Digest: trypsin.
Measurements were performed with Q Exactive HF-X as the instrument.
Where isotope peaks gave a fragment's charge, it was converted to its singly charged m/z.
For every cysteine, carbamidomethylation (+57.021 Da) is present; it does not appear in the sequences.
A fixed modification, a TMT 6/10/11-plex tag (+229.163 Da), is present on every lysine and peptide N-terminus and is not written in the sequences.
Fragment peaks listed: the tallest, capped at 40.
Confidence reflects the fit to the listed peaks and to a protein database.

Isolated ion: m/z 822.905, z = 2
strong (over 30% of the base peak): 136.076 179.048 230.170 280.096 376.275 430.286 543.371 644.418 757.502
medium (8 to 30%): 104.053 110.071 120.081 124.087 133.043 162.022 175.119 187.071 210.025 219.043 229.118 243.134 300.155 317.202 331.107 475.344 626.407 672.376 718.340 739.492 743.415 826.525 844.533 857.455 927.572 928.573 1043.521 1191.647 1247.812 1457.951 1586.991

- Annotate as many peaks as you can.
  230.17 is tag ion; 179.05 is y1; 644.42 is b4; 280.10 is y2; 543.37 is b3; 757.50 is b5; 430.29 is b2; 844.53 is b6; 626.41 is b4-H2O; 739.49 is b5-H2O; 104.05 is imm. M; 826.53 is b6-H2O; 1191.65 is b9; 133.04 is imm. C(cam); 317.20 is b1; 928.57 is b7-H2O iso1; 927.57 is b7-H2O

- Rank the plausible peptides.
  1. SILTLSTMDSSTC (very high)

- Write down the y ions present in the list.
  y1 and y2.

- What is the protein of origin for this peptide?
  Phospholipid-transporting ATPase IF (ATP11B, Q9Y2G3), residues 1165 to 1177.

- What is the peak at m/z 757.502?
  m/z 757.502 represents b5, namely the first 5 residues (SILTL), charge 1+.